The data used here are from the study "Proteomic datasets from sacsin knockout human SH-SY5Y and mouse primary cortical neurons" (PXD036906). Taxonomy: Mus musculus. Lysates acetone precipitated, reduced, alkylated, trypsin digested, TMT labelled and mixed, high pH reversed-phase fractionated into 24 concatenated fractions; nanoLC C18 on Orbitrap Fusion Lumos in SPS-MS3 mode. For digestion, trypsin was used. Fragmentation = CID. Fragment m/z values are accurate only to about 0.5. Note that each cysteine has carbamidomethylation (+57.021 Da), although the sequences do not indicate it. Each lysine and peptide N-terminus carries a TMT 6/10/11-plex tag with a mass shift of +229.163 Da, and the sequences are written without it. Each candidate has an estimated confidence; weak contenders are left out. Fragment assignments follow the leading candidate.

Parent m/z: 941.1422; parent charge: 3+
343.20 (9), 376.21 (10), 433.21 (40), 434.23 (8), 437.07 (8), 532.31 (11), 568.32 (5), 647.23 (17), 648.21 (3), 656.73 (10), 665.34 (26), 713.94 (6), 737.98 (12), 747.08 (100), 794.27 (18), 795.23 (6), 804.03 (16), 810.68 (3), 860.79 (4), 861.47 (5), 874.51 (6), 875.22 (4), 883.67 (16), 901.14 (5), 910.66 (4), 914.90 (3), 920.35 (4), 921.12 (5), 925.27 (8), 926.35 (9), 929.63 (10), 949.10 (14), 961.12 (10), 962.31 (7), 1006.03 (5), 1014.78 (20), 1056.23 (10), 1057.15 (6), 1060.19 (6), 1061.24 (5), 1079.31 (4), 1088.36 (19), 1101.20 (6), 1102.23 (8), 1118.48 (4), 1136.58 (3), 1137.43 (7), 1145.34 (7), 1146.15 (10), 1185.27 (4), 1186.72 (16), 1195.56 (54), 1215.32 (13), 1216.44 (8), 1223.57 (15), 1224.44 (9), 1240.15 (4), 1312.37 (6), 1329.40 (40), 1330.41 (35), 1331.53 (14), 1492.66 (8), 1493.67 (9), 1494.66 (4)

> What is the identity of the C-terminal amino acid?
K, that is, lysine.

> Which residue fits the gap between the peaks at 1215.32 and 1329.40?
The spacing comes out at 114.08. That corresponds to asparagine (N), residue mass 114.04.

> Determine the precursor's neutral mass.
With 1.00728 as the proton mass, (m/z − 1.00728) × 3 = 2820.405 Da.

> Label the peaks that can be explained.
y1 = 376.21, y2 = 433.21, y3 = 532.31, y4 = 647.23, y5 = 794.27, y6 = 925.27, y7 = 1056.23, y8 = 1185.27, y11 = 1492.66, y11++ = 747.08, y12++ = 804.03, y13++ = 860.79, y15++ = 961.12, y19++ = 1240.15, b1 = 343.20, b5 = 901.14, b8 = 1215.32, b9 = 1329.40, b9++ = 665.34, b10++ = 713.94, b13++ = 883.67, b14++ = 949.10, b15++ = 1014.78, b16++ = 1088.36, b17++ = 1145.34, b18++ = 1195.56, b19++ = 1223.57, y11-H2O++ = 737.98, b9-NH3 = 1312.37, b13-H2O++ = 874.51, b17-H2O++ = 1136.58, y2 isotope = 434.23, y4 isotope = 648.21, y5 isotope = 795.23, y7 isotope = 1057.15, b8 isotope = 1216.44, b9 isotope = 1330.41, y11 isotope = 1493.67

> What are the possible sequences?
IPDWCSLNNPPLEMMFDVGK (0.99)

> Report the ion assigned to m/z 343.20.
mz=343.20; ion=b1; description=the first residue (I), charge 1+

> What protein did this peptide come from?
Actin-related protein 10 (Actr10, Q9QZB7), residues 384 to 403.